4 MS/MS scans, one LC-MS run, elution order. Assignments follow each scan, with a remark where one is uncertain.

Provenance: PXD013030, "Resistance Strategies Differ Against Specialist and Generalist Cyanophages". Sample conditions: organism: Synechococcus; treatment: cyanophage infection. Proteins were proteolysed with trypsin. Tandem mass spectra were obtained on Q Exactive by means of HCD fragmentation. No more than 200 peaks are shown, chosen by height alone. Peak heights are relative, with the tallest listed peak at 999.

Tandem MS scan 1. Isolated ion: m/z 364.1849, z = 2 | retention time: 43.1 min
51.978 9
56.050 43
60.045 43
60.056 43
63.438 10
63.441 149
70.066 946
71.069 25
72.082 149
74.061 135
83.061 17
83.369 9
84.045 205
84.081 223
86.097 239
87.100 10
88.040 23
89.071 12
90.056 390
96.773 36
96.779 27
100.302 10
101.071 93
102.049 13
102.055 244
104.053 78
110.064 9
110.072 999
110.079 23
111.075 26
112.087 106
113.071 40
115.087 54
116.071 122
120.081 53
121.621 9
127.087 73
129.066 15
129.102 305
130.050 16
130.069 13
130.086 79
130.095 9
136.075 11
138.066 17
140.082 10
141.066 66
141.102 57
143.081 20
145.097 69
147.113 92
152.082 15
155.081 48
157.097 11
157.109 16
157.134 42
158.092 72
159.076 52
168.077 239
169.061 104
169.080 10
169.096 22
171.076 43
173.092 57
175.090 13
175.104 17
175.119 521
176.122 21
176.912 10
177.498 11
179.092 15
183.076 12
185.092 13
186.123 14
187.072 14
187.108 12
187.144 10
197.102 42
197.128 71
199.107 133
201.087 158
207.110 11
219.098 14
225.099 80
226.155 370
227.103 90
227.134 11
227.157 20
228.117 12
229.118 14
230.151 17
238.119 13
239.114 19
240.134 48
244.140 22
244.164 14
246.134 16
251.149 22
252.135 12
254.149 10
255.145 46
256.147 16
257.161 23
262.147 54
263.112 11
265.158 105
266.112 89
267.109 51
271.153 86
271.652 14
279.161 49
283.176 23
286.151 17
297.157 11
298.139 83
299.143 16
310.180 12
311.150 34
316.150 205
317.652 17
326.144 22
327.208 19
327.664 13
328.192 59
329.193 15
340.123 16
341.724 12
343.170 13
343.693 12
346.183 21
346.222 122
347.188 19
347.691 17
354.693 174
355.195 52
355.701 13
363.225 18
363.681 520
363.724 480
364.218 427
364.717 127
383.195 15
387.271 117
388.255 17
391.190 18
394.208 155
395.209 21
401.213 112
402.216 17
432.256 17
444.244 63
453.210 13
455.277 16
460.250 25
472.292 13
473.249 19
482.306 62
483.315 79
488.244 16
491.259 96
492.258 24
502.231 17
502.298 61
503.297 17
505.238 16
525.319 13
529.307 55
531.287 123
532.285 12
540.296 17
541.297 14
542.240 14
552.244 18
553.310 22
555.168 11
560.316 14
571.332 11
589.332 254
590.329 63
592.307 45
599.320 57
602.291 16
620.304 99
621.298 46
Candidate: unassigned

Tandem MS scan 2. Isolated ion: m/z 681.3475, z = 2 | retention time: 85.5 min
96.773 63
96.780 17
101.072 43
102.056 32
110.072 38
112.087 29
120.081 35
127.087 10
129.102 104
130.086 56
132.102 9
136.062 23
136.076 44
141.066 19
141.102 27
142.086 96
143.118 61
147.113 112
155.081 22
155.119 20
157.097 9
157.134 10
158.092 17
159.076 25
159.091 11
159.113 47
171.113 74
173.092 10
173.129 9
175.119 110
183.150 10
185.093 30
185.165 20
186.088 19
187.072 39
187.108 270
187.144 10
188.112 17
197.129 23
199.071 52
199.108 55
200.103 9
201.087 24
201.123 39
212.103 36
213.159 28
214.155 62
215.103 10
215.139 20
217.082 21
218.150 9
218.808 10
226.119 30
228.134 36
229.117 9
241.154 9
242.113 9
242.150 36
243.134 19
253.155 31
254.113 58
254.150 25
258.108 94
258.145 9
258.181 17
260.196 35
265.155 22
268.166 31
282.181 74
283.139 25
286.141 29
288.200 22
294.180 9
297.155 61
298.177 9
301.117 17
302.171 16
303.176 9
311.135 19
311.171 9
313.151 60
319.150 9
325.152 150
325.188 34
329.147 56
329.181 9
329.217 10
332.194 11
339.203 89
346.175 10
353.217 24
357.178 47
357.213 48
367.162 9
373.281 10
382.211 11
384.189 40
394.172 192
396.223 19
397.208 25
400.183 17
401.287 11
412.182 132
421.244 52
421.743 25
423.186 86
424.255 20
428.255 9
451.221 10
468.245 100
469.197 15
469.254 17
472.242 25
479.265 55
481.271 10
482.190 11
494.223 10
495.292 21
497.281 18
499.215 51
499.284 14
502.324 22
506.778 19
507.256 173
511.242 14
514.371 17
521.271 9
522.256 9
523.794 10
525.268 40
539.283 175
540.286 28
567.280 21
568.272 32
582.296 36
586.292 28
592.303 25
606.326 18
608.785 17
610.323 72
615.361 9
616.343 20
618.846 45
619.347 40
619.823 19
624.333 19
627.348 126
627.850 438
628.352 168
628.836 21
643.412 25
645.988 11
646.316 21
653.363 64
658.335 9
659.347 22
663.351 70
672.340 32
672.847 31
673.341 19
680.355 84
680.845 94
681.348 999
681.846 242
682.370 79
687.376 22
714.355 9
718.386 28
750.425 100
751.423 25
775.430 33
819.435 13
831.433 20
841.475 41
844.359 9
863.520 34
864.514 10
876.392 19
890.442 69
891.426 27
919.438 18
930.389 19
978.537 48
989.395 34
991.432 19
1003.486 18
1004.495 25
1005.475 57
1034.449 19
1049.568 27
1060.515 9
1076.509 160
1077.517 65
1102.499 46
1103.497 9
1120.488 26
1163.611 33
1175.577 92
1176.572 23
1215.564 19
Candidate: no peptide assigned

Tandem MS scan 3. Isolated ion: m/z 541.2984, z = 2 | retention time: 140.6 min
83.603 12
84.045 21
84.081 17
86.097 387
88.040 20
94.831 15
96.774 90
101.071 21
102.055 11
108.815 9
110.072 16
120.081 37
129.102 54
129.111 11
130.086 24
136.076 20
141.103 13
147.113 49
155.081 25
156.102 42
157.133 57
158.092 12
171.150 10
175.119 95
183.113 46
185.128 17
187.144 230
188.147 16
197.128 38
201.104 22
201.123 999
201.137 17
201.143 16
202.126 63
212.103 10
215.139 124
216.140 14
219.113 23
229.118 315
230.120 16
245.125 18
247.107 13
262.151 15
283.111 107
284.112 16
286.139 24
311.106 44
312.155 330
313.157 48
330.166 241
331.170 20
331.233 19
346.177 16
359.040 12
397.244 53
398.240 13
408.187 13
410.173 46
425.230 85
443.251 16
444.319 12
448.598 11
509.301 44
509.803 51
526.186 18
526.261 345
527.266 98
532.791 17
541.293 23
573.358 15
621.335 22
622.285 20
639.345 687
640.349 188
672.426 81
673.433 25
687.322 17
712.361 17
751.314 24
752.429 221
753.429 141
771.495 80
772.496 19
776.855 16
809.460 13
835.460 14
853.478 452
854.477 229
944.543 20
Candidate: DITILTYSR
Match probability: 0.98
Next best: none
Peak annotations: 175.12 y1 +R, 262.15 y2 +S, 526.26 y4 +TY, 639.35 y5 +L, 752.43 y6 +I, 853.48 y7 +T, 229.12 b2 +DI, 330.17 b3 +T, 443.25 b4 +I, 158.09 y1-NH3, 245.13 y2-NH3, 408.19 y3-NH3, 621.34 y5-H2O, 835.46 y7-H2O, 312.16 b3-H2O, 88.04 a1, 201.12 a2, 541.29 prec^2, 187.14 internal IT-CO, 197.13 internal IT-H2O, 215.14 internal IT, 86.10 L/I immonium, 129.11 R immonium, 136.08 Y immonium, 188.15 internal IT-CO+i, 202.13 a2+i, 216.14 internal IT+i, 230.12 b2+i, 313.16 b3-H2O+i, 331.17 b3+i, 527.27 y4+i, 640.35 y5+i, 753.43 y6+i, 854.48 y7+i

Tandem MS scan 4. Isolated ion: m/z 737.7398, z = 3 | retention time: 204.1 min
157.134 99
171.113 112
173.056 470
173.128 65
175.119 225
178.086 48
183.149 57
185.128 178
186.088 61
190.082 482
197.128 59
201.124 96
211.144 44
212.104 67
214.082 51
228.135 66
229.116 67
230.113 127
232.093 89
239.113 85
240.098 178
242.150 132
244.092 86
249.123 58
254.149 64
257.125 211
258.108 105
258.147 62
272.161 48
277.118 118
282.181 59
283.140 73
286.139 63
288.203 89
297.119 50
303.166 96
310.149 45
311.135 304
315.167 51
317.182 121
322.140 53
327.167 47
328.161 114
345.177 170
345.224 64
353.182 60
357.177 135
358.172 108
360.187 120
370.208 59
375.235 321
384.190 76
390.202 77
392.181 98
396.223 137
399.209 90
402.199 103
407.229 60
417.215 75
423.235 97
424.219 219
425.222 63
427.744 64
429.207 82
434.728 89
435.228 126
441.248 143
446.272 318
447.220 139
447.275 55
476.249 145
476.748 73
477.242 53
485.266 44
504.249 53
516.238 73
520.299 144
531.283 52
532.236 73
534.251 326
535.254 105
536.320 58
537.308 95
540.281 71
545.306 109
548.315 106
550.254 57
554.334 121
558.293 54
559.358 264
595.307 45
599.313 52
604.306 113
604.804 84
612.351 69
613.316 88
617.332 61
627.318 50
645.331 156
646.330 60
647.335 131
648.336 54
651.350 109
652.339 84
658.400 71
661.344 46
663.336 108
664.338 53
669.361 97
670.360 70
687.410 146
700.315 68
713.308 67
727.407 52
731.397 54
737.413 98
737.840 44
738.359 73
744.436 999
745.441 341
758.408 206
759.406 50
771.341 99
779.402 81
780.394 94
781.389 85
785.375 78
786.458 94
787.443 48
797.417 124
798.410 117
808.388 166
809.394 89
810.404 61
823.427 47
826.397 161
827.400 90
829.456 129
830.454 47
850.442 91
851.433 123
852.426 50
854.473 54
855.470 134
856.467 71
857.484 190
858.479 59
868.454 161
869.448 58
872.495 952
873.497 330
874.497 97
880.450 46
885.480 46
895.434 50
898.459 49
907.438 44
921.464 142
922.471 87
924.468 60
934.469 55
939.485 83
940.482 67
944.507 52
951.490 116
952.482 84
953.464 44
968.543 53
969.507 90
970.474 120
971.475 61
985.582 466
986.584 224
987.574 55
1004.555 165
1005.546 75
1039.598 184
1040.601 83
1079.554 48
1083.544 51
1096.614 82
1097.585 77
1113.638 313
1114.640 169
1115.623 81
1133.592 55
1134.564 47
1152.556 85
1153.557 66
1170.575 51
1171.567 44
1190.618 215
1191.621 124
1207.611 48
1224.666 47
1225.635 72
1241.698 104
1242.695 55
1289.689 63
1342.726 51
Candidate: none found